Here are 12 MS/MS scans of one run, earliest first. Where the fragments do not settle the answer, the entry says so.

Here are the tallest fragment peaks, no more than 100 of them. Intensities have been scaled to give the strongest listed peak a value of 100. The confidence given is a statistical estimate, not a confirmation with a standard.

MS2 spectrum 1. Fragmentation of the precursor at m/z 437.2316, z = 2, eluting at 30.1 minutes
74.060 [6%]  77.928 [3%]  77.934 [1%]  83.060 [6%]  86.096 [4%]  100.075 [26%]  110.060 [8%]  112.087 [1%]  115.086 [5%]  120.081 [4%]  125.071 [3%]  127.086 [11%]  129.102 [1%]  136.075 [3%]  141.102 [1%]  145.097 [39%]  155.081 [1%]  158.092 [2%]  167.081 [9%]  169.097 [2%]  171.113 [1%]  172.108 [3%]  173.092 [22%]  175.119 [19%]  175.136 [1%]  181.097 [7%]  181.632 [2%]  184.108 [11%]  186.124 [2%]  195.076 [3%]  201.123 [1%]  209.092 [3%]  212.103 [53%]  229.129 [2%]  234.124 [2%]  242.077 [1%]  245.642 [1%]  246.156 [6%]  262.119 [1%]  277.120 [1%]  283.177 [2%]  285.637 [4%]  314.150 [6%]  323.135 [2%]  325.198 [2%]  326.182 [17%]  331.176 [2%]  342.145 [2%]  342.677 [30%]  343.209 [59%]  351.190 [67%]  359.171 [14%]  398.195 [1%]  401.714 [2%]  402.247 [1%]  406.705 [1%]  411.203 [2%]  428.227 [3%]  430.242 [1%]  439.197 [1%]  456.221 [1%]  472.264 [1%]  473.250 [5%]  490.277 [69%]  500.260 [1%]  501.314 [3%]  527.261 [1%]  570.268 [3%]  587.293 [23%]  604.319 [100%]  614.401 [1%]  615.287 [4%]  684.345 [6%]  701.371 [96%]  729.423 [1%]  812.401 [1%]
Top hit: ATPNFPAR - very high
Matched intensity: 82%
Peak labels:
- Imm-T, 74.060
- Imm-R-NH3, 112.087
- Imm-F, 120.081
- PA-CO internal, 141.102
- a2+, 145.097
- b2-H2O+, 155.081
- y1-NH3+, 158.092
- PA internal, 169.097
- b2+, 173.092
- y1+, 175.119
- PN-CO internal, 184.108
- PN internal, 212.103
- y2-NH3+, 229.129
- NF-CO internal, 234.124
- y4++, 245.642
- y2+, 246.156
- NF internal, 262.119
- y3-H2O+, 325.198
- y3-NH3+, 326.182
- y6-NH3++, 342.677
- y3+, 343.209
- y6++, 351.190
- PNF internal, 359.171
- y7++, 401.714
- prec-H2O++, 428.227
- PNFP internal, 456.221
- y4-H2O+, 472.264
- y4-NH3+, 473.250
- y4+, 490.277
- PNFPA internal, 527.261
- y5-NH3+, 587.293
- y5+, 604.319
- y6-NH3+, 684.345
- y6+, 701.371

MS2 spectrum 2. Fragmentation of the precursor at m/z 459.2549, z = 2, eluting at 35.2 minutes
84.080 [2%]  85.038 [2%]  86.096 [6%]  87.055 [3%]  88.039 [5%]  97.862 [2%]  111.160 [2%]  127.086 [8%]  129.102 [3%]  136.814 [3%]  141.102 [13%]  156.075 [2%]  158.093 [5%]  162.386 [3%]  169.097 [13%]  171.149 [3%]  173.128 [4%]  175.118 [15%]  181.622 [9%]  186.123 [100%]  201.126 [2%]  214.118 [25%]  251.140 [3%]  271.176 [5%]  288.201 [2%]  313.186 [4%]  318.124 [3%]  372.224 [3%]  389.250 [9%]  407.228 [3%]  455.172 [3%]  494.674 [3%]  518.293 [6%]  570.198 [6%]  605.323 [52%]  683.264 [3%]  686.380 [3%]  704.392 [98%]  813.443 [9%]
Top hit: NVVSETLR - very high
Matched intensity: 76%
Peak labels:
- Imm-L/I, 86.096
- a1+, 87.055
- y1-NH3+, 158.093
- y1+, 175.118
- a2+, 186.123
- b2+, 214.118
- y2-NH3+, 271.176
- y2+, 288.201
- b3+, 313.186
- y3-NH3+, 372.224
- y3+, 389.250
- y4+, 518.293
- y5+, 605.323
- y6-H2O+, 686.380
- y6+, 704.392

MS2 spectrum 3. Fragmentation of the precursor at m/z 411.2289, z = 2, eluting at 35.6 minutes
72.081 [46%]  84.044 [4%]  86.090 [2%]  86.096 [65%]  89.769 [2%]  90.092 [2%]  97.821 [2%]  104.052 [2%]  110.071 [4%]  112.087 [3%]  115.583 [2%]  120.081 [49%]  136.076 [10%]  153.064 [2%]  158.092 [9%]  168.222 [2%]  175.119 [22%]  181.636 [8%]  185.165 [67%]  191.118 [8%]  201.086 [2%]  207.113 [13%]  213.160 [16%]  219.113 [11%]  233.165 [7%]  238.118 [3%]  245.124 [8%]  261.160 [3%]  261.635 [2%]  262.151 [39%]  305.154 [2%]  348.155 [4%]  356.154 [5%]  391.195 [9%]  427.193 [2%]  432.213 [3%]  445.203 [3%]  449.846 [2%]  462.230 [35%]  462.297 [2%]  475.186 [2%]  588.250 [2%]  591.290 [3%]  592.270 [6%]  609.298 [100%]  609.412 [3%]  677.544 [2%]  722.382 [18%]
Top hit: VLFAESR - very high
Matched intensity: 87%
Peak labels:
- Imm-V, 72.081
- Imm-E-H2O, 84.044
- Imm-L/I, 86.096
- Imm-R-NH3, 112.087
- Imm-F, 120.081
- y1-NH3+, 158.092
- y1+, 175.119
- a2+, 185.165
- FA-CO internal, 191.118
- AE internal, 201.086
- b2+, 213.160
- FA internal, 219.113
- LF-CO internal, 233.165
- y2-NH3+, 245.124
- LF internal, 261.160
- y2+, 262.151
- y5++, 305.154
- FAE internal, 348.155
- y3+, 391.195
- y4-NH3+, 445.203
- y4+, 462.230
- y5-H2O+, 591.290
- y5-NH3+, 592.270
- y5+, 609.298
- y6+, 722.382

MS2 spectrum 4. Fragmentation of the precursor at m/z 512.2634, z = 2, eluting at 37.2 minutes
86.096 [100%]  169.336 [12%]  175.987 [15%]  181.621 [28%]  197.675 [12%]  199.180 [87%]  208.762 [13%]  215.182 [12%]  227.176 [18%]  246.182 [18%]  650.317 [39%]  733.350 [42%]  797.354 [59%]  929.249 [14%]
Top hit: LIM(+15.99)GSMEVK - high
Matched intensity: 77%
Peak labels:
- Imm-L/I, 86.096
- a2+, 199.180
- b2+, 227.176
- y2+, 246.182
- y6+, 650.317
- y7-CH4SO+, 733.350
- y7+, 797.354

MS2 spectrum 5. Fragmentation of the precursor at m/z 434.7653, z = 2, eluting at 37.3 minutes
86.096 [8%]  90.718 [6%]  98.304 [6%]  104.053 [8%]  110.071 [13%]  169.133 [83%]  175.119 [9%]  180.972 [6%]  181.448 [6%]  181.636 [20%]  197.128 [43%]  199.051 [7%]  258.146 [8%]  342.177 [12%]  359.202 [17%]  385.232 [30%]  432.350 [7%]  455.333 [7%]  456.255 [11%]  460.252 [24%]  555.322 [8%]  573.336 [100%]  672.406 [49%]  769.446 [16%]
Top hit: VPVLTPSR - very high
Matched intensity: 76%
Peak labels:
- Imm-L/I, 86.096
- a2+, 169.133
- y1+, 175.119
- b2+, 197.128
- y3-NH3+, 342.177
- y3+, 359.202
- y7++, 385.232
- y4+, 460.252
- y5-H2O+, 555.322
- y5+, 573.336
- y6+, 672.406

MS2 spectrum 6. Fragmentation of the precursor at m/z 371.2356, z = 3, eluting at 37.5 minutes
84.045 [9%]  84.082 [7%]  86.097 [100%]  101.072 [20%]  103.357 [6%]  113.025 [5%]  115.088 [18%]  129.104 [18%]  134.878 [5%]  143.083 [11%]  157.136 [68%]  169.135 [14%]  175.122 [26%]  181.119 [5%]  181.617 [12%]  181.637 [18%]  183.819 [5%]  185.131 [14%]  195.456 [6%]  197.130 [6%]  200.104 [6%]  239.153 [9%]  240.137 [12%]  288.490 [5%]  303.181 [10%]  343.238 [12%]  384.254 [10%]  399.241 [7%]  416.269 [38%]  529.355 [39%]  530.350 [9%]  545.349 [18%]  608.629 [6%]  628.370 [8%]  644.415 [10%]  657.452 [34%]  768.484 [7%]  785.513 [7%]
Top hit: AIAAQKILQR - very high
Matched intensity: 67%
Species: Arabidopsis thaliana
Peak labels:
- Imm-Q-NH3, 84.045
- Imm-K-NH3, 84.082
- Imm-L/I, 86.097
- Imm-Q, 101.072
- AA-CO internal, 115.088
- AA internal, 143.083
- a2+, 157.136
- y1+, 175.122
- b2+, 185.131
- y2+, 303.181
- y3-NH3+, 399.241
- y3+, 416.269
- y4+, 529.355
- y5+, 657.452
- y6-NH3+, 768.484
- y6+, 785.513

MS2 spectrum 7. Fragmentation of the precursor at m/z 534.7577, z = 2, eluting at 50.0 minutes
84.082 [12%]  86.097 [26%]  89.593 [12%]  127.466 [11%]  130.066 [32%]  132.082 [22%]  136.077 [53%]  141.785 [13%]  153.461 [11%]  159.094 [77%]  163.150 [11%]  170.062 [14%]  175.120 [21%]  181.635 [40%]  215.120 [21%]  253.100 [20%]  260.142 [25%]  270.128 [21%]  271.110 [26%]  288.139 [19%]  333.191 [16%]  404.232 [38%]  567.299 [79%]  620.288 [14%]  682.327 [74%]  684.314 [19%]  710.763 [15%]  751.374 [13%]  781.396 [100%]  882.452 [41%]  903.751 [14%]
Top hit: WTVDYAASR - very high
Matched intensity: 62%
Peak labels:
- Imm-Y, 136.077
- Imm-W, 159.094
- y1+, 175.120
- a2+, 260.142
- b2-H2O+, 270.128
- b2+, 288.139
- y3+, 333.191
- y4+, 404.232
- y5+, 567.299
- y6+, 682.327
- y7+, 781.396
- y8+, 882.452

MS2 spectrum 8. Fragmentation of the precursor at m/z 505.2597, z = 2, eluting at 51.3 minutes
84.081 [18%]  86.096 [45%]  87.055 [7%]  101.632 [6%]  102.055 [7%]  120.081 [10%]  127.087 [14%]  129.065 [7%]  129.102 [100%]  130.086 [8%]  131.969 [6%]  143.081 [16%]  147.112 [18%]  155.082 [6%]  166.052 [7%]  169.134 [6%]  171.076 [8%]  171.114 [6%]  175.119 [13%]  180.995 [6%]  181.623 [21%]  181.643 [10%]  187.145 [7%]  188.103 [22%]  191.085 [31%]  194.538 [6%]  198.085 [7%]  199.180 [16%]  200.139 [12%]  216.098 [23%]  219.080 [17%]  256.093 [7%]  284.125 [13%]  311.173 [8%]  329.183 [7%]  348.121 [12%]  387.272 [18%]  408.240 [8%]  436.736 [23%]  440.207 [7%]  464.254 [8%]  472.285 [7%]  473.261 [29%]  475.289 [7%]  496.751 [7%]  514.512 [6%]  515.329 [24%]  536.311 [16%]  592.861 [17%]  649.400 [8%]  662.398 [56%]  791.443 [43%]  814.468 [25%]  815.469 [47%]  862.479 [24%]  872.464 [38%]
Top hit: M(+15.99)AEFQVLR - very high
Matched intensity: 37%
Species: Arabidopsis thaliana
Peak labels:
- Imm-L/I, 86.096
- Imm-E, 102.055
- Imm-F, 120.081
- b2-CH4SO+, 155.082
- y1+, 175.119
- a2+, 191.085
- b2+, 219.080
- b3-CH4SO+, 284.125
- b3+, 348.121
- y3+, 387.272
- prec-CH4SO++, 473.261
- prec-NH3++, 496.751
- y4+, 515.329
- y5+, 662.398
- y6+, 791.443
- y7+, 862.479

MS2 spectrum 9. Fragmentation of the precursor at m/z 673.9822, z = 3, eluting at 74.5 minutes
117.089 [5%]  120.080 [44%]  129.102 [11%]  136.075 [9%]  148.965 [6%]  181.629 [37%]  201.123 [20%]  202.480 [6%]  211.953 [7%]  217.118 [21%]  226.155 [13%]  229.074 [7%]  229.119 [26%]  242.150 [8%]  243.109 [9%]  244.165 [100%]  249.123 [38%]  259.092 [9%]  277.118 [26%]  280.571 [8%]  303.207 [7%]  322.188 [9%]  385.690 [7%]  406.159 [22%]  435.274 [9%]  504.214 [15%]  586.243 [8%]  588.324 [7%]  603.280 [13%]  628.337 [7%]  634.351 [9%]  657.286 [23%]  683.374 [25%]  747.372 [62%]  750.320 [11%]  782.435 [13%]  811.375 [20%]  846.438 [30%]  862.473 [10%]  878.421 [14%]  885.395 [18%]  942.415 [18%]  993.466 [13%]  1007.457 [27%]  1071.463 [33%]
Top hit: VENQDAIDAAM(+15.99)VGM(+15.99)LADPK - high
Matched intensity: 43%
Peak labels:
- y1-H2O+, 129.102
- a2+, 201.123
- y2-H2O+, 226.155
- b2+, 229.119
- y2+, 244.165
- b5+, 586.243
- b6+, 657.286
- y7-CH4SO+, 683.374
- y7+, 747.372
- y8-CH4SO+, 782.435
- y8+, 846.438
- b8+, 885.395
- y9+, 993.466

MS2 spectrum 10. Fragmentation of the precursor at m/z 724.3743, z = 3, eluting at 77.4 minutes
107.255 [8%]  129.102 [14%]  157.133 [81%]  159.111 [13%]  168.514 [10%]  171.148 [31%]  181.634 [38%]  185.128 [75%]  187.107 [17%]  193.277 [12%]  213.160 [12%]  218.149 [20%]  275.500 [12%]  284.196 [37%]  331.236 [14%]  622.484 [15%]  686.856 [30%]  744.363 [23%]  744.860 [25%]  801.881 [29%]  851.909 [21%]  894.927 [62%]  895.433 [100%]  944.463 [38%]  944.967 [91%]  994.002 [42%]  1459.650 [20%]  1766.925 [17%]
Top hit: AIVVSVDDGVRPNSNMADLAK - high
Matched intensity: 70%
Peak labels:
- y1-H2O+, 129.102
- a2+, 157.133
- VS-CO internal, 159.111
- b2+, 185.128
- VS internal, 187.107
- IV internal, 213.160
- y2+, 218.149
- b3+, 284.196
- y3+, 331.236
- y13++, 686.856
- y14++, 744.363
- y14++ isotope, 744.860
- y15++, 801.881
- y17++, 894.927
- y17++ isotope, 895.433
- y18++, 944.463
- y19++, 994.002

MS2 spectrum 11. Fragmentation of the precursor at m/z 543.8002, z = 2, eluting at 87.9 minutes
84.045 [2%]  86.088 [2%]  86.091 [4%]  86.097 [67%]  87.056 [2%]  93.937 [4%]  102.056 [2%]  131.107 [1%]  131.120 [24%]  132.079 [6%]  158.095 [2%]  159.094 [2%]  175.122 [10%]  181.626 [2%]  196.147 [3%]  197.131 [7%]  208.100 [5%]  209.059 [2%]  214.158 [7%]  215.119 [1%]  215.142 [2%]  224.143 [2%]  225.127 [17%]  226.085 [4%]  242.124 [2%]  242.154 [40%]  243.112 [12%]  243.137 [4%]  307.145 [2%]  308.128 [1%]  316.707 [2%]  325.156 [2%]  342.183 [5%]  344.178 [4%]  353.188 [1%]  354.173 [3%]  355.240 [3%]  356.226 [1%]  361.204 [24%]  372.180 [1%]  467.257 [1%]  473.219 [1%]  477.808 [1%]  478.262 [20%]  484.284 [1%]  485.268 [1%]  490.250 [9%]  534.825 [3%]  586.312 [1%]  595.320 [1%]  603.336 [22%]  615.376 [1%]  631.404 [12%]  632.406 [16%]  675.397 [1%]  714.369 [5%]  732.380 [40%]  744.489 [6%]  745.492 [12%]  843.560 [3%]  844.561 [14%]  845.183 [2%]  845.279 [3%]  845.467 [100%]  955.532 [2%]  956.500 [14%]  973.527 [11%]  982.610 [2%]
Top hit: IQIELEWR - very high
Matched intensity: 71%
Peak labels:
- Imm-E-H2O, 84.045
- Imm-L/I, 86.097
- Imm-E, 102.056
- y1-NH3+, 158.095
- Imm-W, 159.094
- y1+, 175.122
- a2+, 214.158
- IE-CO internal, 215.142
- b2-H2O+, 224.143
- b2-NH3+, 225.127
- b2+, 242.154
- IE internal, 243.137
- y2-NH3+, 344.178
- ELE-H2O internal, 354.173
- b3+, 355.240
- IEL internal, 356.226
- y2+, 361.204
- ELE internal, 372.180
- b4-NH3+, 467.257
- y3-NH3+, 473.219
- y7-H2O++, 478.262
- b4+, 484.284
- IELE internal, 485.268
- y3+, 490.250
- y4-NH3+, 586.312
- y4+, 603.336
- y5-H2O+, 714.369
- y5+, 732.380
- y6+, 845.467
- y7-NH3+, 956.500
- y7+, 973.527

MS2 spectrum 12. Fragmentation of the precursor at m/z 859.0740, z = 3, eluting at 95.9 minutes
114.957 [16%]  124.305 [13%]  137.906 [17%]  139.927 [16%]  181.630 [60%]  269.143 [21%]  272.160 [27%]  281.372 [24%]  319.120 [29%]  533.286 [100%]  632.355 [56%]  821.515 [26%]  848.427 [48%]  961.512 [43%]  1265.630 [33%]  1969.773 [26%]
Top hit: TAVLEAPDVDNGESSEITDVPNFR - low
Peak labels:
- b3+, 272.160
- y4+, 533.286
- y5+, 632.355
- y7+, 848.427
- y8+, 961.512

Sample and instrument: The sample analysed here came from Arabidopsis thaliana. Immunoprecipitation of tagged DCS proteins, on-bead Lys-C/trypsin digestion, StageTip cleanup; Easy-nLC 1200 with a 35 cm C18 column, 75 min gradient; Orbitrap Eclipse DDA with HCD fragmentation and ion-trap MS2. Sample conditions: genotype: DCS2 overexpression (YFP tag); treatment: immunoprecipitation bait DCS2 (YFP tag). The digest was prepared with trypsin. Fragmentation: HCD.